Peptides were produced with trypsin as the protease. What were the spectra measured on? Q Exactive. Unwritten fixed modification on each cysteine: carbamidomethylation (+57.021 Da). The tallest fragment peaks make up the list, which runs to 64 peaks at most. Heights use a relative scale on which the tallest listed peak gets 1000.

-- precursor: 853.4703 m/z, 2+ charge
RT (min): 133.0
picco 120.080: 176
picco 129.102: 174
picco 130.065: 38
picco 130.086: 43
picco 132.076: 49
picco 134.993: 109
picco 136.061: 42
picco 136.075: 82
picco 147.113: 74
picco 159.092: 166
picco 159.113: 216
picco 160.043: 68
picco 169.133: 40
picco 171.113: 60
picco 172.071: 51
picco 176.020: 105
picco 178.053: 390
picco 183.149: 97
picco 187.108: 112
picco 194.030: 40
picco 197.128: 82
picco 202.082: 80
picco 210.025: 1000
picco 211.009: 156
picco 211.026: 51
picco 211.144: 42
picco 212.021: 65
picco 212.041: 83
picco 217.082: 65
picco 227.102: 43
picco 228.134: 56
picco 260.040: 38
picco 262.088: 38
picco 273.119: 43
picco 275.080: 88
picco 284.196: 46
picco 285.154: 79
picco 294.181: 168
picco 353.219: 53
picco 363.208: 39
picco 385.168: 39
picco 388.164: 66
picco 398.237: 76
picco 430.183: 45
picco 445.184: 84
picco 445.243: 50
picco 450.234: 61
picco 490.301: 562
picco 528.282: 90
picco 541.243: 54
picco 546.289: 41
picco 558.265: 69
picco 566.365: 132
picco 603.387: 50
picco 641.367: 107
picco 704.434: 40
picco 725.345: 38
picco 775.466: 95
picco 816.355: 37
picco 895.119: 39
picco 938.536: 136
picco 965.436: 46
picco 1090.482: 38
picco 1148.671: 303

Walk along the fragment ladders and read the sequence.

Precursor record: m/z 853.4703 | charge 2+ | neutral mass 1704.926 Da.

y series from the C-terminal end, starting value H2O + H+ (19.018):
y1 147.113: +128.095 = K
y2 294.181: +147.068 = F
y4 490.301: +196.120 = a gap that fits P + V (order open)
y5 603.387: +113.086 = L/I
y6 704.434: +101.047 = T
y7 775.466: +71.032 = A
y8 938.536: +163.070 = Y
y10 1148.671: +210.135 = a gap that fits L/I + P (order open)
From the last y ion to the whole peptide (MH+): 557.26 = an unassigned stretch

b ladder, read from the N-terminal end, beginning with a proton (1.007):
b2 171.113: +170.106 = a gap that fits A + V, or G + L/I (order open)
b3 284.196: +113.083 = L/I
b4 398.237: +114.041 = N
b5 558.265: +160.028 = C(+57.02)

These singly charged ions give only part of the sequence: [170.106 Da]LNC[210.135 Da]YATL[196.120 Da]FK. I and L are not distinguished.

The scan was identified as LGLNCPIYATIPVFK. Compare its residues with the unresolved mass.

- LG: calculated 170.106, observed 170.106
- PI: calculated 210.137, observed 210.135
- PV: calculated 196.121, observed 196.120
The peptide's calculated mass is 1704.927 Da.

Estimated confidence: 0.99
Marked peaks:
147.113	y1
294.181	y2
490.301	y4
603.387	y5
704.434	y6
775.466	y7
938.536	y8
1148.671	y10
171.113	b2
284.196	b3
398.237	b4
558.265	b5
129.102	y1-H2O
130.086	y1-NH3
541.243	b5-NH3
285.154	internal-GLN
388.164	internal-LNC
445.184	internal-GLNC
445.243	internal-PIYA
546.289	internal-PIYAT
120.080	imm F
136.075	imm Y